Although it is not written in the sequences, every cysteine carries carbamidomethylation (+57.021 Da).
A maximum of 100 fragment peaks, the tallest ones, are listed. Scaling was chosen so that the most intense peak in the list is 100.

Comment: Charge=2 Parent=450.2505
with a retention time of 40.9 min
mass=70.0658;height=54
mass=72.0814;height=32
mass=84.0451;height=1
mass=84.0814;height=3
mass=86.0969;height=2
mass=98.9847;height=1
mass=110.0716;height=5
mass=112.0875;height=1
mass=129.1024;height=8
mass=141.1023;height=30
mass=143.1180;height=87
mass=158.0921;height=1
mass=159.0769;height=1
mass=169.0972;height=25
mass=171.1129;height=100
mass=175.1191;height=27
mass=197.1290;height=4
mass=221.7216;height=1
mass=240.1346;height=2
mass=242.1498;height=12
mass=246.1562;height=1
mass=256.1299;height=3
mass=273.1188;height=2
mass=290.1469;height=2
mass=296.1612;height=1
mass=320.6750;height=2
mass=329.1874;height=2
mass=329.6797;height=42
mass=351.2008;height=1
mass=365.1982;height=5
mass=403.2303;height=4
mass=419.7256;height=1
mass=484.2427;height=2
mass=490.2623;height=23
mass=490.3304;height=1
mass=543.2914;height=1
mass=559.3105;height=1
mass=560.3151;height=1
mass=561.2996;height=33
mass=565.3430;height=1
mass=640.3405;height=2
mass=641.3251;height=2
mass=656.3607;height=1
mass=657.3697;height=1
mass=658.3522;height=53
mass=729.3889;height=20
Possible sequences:
#1 AVAPASIDR (confidence 0.99)
Molecular formula: C38H66N12O13
Calculated mass: 898.4872 Da
Precursor error: -0.9 ppm
Intensity explained: 94%
Bonds covered: 7 of 8
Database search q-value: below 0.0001
Protein: Small ribosomal subunit protein mS29 (LtaPh_1200400, A0A640KGW8)
Location: 255-263
Taxon: Leishmania tarentolae
Order taken from the database: A1-V2
Fragment ions: {"175.1191": "y1", "290.1469": "y2", "403.2303": "y3", "490.2623": "y4", "561.2996": "y5", "658.3522": "y6", "329.6797": "y6^2", "729.3889": "y7", "365.1982": "y7^2", "171.1129": "b2", "242.1498": "b3", "158.0921": "y1-17", "273.1188": "y2-17", "543.2914": "y5-18", "640.3405": "y6-18", "641.3251": "y6-17", "320.6750": "y6-18^2", "143.1180": "a2", "141.1023": "internal-AP-28", "159.0769": "internal-AS", "169.0972": "internal-AP", "240.1346": "internal-APA", "256.1299": "internal-PAS", "484.2427": "internal-PASID", "70.0658": "immonium P", "72.0814": "immonium V", "86.0969": "immonium L/I", "112.0875": "immonium R-17"}

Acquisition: Species listed for the study: Leishmania tarentolae and Trypanosoma cruzi cruzi. Digestion protease: trypsin. Tandem mass spectra were obtained on Q Exactive.